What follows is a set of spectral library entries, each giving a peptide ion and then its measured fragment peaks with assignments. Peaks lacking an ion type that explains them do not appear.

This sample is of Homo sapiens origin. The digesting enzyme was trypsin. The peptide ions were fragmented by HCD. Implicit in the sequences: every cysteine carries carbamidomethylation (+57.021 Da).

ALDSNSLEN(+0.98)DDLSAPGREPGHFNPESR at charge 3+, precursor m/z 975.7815
157.134 / 23 a2
185.129 / 16 b2
262.151 / 17 y2
300.157 / 14 b3
387.190 / 9 b4
488.248 / 24 y4
501.236 / 8 b5
520.747 / 12 y9(2+)
570.253 / 5 b6-H2O
588.266 / 13 b6
683.342 / 5 b7-H2O
684.325 / 7 b7-NH3
701.350 / 7 b7
740.358 / 58 y13(2+)
740.858 / 60 y13(2+) iso1
775.878 / 19 y14(2+)
776.375 / 22 y14(2+) iso1
819.392 / 18 y15(2+)
830.394 / 3 b8
875.920 / 19 y16(2+)
914.409 / 37 y25(3+)
933.449 / 17 y17(2+)
970.114 / 100 precursor-NH3(3+)
990.969 / 13 y18(2+)
991.466 / 20 y18(2+) iso1
1048.482 / 36 y19(2+)
1060.463 / 6 b10
1103.996 / 7 y20-H2O(2+)
1112.996 / 48 y20(2+)
1162.526 / 3 b22(2+)
1169.547 / 30 y10
1213.060 / 37 y22(2+)
1219.569 / 8 b23(2+)
1270.096 / 14 y23(2+)
1313.597 / 18 y24(2+)
1332.605 / 13 b25(2+)
1362.614 / 5 y25-NH3(2+)
1371.120 / 29 y25(2+)
1446.640 / 5 b14
Estimated confidence: 95%